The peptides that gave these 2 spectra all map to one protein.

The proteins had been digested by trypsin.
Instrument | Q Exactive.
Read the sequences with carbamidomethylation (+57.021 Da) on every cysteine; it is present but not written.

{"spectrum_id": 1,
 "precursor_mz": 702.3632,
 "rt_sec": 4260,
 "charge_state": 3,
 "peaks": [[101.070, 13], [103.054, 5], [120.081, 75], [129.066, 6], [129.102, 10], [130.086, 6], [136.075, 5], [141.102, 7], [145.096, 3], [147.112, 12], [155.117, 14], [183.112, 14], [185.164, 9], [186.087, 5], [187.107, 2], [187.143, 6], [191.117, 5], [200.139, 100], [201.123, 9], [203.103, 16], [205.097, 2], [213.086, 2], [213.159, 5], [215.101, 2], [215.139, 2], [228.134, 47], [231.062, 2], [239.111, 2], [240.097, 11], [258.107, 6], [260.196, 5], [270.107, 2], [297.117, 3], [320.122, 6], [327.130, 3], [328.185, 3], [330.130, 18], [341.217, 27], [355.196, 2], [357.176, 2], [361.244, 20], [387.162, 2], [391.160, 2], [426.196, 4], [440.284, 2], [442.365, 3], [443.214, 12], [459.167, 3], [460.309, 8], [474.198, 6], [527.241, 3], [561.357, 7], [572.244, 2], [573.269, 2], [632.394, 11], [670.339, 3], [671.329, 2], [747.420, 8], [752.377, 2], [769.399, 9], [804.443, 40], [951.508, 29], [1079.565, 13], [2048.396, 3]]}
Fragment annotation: 147.112 (y1+), 260.196 (y2+), 361.244 (y3+), 460.309 (y4+), 561.357 (y5+), 632.394 (y6+), 747.420 (y7+), 804.443 (y8+), 951.508 (y9+), 1079.565 (y11+), 228.134 (b2+), 341.217 (b3+), 440.284 (b4+), 670.339 (b6+), 769.399 (b7+), 129.102 (y1-H2O+), 130.086 (y1-NH3+), 752.377 (b7-NH3+), 200.139 (a2+), 129.066 (internal GA), 183.112 (internal TV-H2O), 185.164 (internal LV-CO), 186.087 (internal QG), 187.107 (internal VD-CO), 187.143 (internal TL-CO), 201.123 (internal TV), 205.097 (internal FG), 213.159 (internal LV), 215.101 (internal VD), 215.139 (internal TL), 231.062 (internal DD), 240.097 (internal EQ-H2O), 258.107 (internal EQ), 320.122 (internal FGD), 328.185 (internal LVD), 330.130 (internal VDD), 357.176 (internal VEQ), 391.160 (internal AFGD), 443.214 (internal LVDD), 459.167 (internal DDVE), 101.070 (imm(Q)), 120.081 (imm(F))
Peptide matches:
* NILVDDVEQGAFGDATVTLK | 99%

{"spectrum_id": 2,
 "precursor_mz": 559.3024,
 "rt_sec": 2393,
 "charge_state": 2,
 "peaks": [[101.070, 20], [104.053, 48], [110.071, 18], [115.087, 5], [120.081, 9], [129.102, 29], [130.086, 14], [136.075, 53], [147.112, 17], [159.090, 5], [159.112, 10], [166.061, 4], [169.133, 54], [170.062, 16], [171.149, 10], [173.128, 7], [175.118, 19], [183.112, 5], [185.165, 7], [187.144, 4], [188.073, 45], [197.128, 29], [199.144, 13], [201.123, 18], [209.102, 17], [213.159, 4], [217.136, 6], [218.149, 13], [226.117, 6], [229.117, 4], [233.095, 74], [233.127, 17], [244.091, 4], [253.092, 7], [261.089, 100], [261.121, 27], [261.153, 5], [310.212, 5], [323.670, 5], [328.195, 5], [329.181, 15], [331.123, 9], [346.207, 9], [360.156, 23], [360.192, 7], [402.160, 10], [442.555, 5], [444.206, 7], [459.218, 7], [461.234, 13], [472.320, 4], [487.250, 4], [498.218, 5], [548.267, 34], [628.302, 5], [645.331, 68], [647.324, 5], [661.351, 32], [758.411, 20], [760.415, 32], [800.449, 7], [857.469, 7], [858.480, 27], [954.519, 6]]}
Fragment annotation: 175.118 (y1+), 548.267 (y5+), 645.331 (y6+), 758.411 (y7+), 857.469 (y8+), 954.519 (y9+), 261.121 (b2+), 360.192 (b3+), 628.302 (y6-NH3+), 233.127 (a2+), 310.212 (internal PVL), 101.070 (imm(Q)), 136.075 (imm(Y))
Peptide matches:
* YPVLPQGTSR | 99%
Probably co-isolated: MEVVLSDQAK, 2+, precursor 560.29. Ions: 147.112 (y1+), 218.149 (y2+), 261.089 (b2+), 346.207 (y3+), 360.156 (b3+), 461.234 (y4+), 661.351 (y6+), 760.415 (y7+)

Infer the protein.
Ig-like domain-containing protein (HMPREF9195_00071, A0AA87TFY7, Treponema medium).

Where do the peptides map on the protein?
NILVDDVEQGAFGDATVTLK (131-150), YPVLPQGTSR (741-750).

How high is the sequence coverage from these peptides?
30 out of 833 residues (4%).